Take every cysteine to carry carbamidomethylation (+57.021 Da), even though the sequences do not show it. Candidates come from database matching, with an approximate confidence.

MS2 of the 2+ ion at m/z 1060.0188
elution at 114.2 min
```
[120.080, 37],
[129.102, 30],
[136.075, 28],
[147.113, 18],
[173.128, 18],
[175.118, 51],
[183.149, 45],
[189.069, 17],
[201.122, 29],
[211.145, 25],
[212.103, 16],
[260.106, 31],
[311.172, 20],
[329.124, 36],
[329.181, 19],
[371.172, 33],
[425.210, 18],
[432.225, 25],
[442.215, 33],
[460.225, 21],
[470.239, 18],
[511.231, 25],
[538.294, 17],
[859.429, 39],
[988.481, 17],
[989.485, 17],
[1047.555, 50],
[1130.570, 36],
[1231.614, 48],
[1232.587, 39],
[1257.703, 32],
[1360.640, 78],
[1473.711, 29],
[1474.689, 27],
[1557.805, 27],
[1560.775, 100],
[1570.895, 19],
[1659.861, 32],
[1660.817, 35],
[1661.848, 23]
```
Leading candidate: MGASLVSIETAAESSFLSYR (prob. 99%)
Calculated monoisotopic mass: 2118.0303 Da
Explained intensity: 59%
Backbone bonds with an ion: 13 of 19
Protein match: Macrophage mannose receptor 1 (Mrc1, D3ZD31)
Protein positions: 1272-1291
Species: Rattus norvegicus
Measured neutral mass: 2118.023 Da
Ion assignments:
```
[120.080, 37] [F immonium],
[129.102, 30] [unknown],
[136.075, 28] [Y immonium],
[147.113, 18] [unknown],
[173.128, 18] [internal SL-CO],
[175.118, 51] [y1],
[183.149, 45] [unknown],
[189.069, 17] [b2],
[201.122, 29] [internal SL],
[211.145, 25] [unknown],
[212.103, 16] [unknown],
[260.106, 31] [b3],
[311.172, 20] [unknown],
[329.124, 36] [b4-H2O],
[329.181, 19] [internal GASL],
[371.172, 33] [unknown],
[425.210, 18] [y3],
[432.225, 25] [a5],
[442.215, 33] [b5-H2O],
[460.225, 21] [b5],
[470.239, 18] [unknown],
[511.231, 25] [unknown],
[538.294, 17] [y4],
[859.429, 39] [y7],
[988.481, 17] [y8],
[989.485, 17] [b10],
[1047.555, 50] [unknown],
[1130.570, 36] [y10],
[1231.614, 48] [y11],
[1232.587, 39] [unknown],
[1257.703, 32] [unknown],
[1360.640, 78] [y12],
[1473.711, 29] [y13],
[1474.689, 27] [unknown],
[1557.805, 27] [unknown],
[1560.775, 100] [y14],
[1570.895, 19] [unknown],
[1659.861, 32] [unknown],
[1660.817, 35] [unknown],
[1661.848, 23] [unknown]
```

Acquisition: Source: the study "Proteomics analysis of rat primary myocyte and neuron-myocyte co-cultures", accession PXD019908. organism=Rattus norvegicus. The proteins were cleaved with trypsin. Tandem mass spectra were obtained on Q Exactive.